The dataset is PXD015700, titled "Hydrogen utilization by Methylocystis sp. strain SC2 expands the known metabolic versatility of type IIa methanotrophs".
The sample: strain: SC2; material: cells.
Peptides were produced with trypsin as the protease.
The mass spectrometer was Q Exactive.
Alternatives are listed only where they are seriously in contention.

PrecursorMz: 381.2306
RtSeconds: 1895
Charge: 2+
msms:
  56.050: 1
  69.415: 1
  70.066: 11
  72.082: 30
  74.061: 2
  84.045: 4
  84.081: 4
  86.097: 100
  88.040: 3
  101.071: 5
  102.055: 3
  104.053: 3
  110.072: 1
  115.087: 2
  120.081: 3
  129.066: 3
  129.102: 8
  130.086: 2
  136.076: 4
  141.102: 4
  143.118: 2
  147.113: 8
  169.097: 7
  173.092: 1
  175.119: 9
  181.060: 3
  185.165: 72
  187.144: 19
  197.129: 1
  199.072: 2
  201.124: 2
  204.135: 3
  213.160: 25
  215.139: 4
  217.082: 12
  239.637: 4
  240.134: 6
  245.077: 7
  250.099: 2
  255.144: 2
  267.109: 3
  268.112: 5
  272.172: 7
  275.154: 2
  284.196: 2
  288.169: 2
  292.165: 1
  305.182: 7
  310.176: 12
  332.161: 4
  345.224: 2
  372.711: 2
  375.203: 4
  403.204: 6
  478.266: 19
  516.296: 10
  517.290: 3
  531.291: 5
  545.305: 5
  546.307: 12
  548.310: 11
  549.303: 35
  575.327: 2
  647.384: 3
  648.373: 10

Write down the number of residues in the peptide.
It has 7 residues.

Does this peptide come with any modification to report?
Negative.

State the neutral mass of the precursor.
It is 760.447 Da, since (m/z − 1.00728) × 2 gives that value.

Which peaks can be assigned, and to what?
70.066: imm(P); 72.082: imm(V); 84.081: imm(K-NH3); 86.097: imm(L/I); 129.102: y1-H2O; 130.086: y1-NH3; 136.076: imm(Y); 141.102: internal-AP-CO; 147.113: y1; 169.097: internal-AP; 185.165: a2; 213.160: b2; 239.637: y4(2+); 240.134: internal-APA; 275.154: y5(2+); 284.196: b3; 292.165: y2-H2O; 310.176: y2; 332.161: internal-PAY; 478.266: y4; 549.303: y5; 648.373: y6

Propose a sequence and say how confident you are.
LVAPAYK
Conf.: strong, 95%
Other contenders: none in contention